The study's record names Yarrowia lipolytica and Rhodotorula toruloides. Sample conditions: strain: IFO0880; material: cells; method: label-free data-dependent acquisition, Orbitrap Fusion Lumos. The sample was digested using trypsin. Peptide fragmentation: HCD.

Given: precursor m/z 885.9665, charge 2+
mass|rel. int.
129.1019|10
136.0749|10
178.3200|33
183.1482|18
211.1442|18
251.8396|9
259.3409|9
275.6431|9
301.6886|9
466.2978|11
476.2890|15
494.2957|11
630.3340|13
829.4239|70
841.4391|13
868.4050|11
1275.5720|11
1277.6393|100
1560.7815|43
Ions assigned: y6+ = 630.3340, y13+ = 1277.6393, y16+ = 1560.7815, y17++ = 829.4239, b2+ = 211.1442, b5+ = 494.2957, y1-H2O+ = 129.1019, b5-H2O+ = 476.2890, a2+ = 183.1482, a5+ = 466.2978, immonium Y = 136.0749
Top candidate: LPPSVPASSAYAPTSPTK (60%)